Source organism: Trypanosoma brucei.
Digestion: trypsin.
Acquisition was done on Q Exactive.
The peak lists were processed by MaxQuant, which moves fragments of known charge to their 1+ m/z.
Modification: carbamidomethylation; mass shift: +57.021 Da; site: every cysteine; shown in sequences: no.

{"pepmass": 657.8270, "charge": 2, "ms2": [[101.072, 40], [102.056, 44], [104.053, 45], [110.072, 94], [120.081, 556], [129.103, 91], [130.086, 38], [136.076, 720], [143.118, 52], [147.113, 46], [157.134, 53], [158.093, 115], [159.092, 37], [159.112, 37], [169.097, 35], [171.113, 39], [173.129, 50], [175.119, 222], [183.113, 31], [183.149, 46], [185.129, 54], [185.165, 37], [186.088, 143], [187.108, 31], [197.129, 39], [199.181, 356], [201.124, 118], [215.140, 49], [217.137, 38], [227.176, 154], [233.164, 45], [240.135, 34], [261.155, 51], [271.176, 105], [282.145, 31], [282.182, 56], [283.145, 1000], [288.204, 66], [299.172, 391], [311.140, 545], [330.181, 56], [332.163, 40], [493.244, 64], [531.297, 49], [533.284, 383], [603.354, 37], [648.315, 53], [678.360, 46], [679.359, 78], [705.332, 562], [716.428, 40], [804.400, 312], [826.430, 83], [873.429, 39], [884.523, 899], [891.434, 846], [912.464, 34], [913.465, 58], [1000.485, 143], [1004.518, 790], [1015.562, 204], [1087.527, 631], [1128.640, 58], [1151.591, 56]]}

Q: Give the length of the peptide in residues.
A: 11 amino acid residues.

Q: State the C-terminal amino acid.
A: Arginine, symbol R.

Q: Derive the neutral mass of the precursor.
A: 1313.639 Da, where the mass equals 2 times (m/z − 1.00728).

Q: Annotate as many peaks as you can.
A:
175.12,y1 +R
533.28,y4 +WTA
648.32,y5 +D
705.33,y6 +G
804.40,y7 +V
891.43,y8 +S
1004.52,y9 +L
1151.59,y10 +F
311.14,b2 +YF
158.09,y1-NH3
330.18,y3-NH3
873.43,y8-H2O
493.24,b4-H2O
283.15,a2
159.11,int. SV-CO
169.10,int. SV-H2O
173.13,int. LS-CO
183.11,int. LS-H2O
187.11,int. SV
201.12,int. LS
120.08,immonium F
136.08,immonium Y
159.09,immonium W

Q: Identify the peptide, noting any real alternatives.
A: YFLSVGDWTAR
How sure: 99%

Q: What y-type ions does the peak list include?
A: y1, y4, y5, y6, y7, y8, y9 and y10.

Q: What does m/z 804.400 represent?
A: The signal at m/z 804.400 is annotated y7: the last 7 residues (VGDWTAR), charge 1+.

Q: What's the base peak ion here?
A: Ion: a2. m/z: 283.145. Corresponds to the first 2 residues (YF), charge 1+, minus CO.